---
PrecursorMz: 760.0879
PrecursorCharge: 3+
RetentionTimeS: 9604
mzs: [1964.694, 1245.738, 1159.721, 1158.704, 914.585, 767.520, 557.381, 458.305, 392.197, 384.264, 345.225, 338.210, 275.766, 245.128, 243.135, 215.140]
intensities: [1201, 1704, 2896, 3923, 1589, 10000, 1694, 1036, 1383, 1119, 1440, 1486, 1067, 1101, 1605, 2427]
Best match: EILSFDVTQSPFFPIVLGIR
ID confidence: 90%
PTMs: none; Calculated monoisotopic mass: 2277.2409 Da; Explained intensity: 94%; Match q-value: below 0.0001; Protein: Retrotransposon-derived protein PEG10 (Peg10, Q7TN75); Protein positions: 479-498; Protein's organism: Mus musculus; Measured neutral mass: 2277.242 Da; Residues whose order the peaks leave open: E1-I2, L3-Q9, P11-F12, P14-I15, G18-R20
Fragment assignments:
  767.520 y7
  1158.704 y10
  1159.721 y10 isotope
  215.140 a2
  1245.738 y11
  557.381 y5
  243.135 b2
  914.585 y8
  338.210 b3-H2O
  345.225 y3
  392.197 internal PFF
  384.264 y7^2+
  245.128 internal PF
  458.305 y4

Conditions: Sample: Mus musculus. The proteins were cleaved with trypsin. The instrument was Orbitrap Fusion.